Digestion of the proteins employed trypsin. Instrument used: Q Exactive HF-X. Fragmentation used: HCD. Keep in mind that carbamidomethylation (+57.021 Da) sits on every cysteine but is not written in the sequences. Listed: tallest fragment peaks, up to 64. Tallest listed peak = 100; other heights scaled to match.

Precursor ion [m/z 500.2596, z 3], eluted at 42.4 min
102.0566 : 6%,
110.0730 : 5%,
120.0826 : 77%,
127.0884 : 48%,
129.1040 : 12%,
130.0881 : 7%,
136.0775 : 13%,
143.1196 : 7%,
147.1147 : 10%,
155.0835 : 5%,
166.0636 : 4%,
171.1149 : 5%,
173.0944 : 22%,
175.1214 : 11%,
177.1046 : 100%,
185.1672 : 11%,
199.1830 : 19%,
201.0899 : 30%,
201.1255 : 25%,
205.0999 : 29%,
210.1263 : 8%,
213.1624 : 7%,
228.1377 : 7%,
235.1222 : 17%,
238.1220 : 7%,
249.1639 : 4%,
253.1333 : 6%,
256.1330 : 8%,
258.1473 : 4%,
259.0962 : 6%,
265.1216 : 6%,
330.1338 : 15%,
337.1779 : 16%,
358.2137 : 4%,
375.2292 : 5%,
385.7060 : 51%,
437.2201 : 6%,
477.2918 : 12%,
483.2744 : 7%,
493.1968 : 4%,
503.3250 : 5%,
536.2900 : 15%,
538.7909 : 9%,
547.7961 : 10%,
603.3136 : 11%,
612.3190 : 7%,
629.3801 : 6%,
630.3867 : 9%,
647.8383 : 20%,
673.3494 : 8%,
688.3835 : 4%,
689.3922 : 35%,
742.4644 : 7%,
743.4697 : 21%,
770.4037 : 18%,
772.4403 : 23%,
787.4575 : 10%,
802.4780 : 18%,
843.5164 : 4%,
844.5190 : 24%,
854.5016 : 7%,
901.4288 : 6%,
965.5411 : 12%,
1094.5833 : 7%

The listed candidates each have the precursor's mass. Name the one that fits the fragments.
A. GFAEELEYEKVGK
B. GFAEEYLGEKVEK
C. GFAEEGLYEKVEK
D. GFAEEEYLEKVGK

GFAEEYLGEKVEK, option B. Matched b and y ions stand at 8 for A, 12 for B, 10 for C and 8 for D.

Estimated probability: 0.99
Annotation: 147.1147 is y1 | 375.2292 is y3 | 503.3250 is y4 | 689.3922 is y6 | 802.4780 is y7 | 965.5411 is y8 | 483.2744 is y8^2 | 1094.5833 is y9 | 547.7961 is y9^2 | 612.3190 is y10^2 | 647.8383 is y11^2 | 205.0999 is b2 | 129.1040 is y1-H2O | 130.0881 is y1-NH3 | 258.1473 is y2-H2O | 538.7909 is y9-H2O^2 | 603.3136 is y10-H2O^2 | 177.1046 is a2 | 143.1196 is internal LG-CO | 171.1149 is internal LG | 173.0944 is internal AE-CO | 201.0899 is internal AE | 259.0962 is internal EE | 330.1338 is internal AEE | 493.1968 is internal AEEY | 102.0566 is imm. E | 120.0826 is imm. F | 136.0775 is imm. Y